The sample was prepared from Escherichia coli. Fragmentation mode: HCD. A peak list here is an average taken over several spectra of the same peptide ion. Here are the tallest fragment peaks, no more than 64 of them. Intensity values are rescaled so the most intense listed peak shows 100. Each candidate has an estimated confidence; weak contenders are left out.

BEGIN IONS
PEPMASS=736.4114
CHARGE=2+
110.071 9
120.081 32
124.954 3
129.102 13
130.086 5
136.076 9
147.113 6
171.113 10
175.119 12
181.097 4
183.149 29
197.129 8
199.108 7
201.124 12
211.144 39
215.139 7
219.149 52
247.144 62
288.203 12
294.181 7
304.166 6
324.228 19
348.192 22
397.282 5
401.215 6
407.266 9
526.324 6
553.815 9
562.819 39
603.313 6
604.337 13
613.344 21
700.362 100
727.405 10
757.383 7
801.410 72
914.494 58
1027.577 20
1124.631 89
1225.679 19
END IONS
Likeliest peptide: FVTPLLTPGEEIR
Match probability: 0.99
Molecular formula: C68H110N16O20 | Calculated mass: 1470.8082 Da | Intensity explained: 90% | Backbone bonds with an ion: 9 of 12 | Order taken from the database: F1-V2, G9-E11
Fragment assignments: 120.081 = immonium F | 171.113 = internal TP-CO | 175.119 = y1+ | 181.097 = internal TP-H2O | 183.149 = internal PL-CO | 197.129 = internal LT-H2O | 199.108 = internal TP | 201.124 = internal VT | 211.144 = internal PL | 215.139 = internal LT | 219.149 = a2+ | 247.144 = b2+ | 288.203 = y2+ | 324.228 = internal PLL | 348.192 = b3+ | 553.815 = y10-H2O++ | 562.819 = y10++ | 603.313 = y5+ | 604.337 = y11-H2O++ | 613.344 = y11++ | 700.362 = y6+ | 727.405 = parent-H2O++ | 801.410 = y7+ | 914.494 = y8+ | 1027.577 = y9+ | 1124.631 = y10+ | 1225.679 = y11+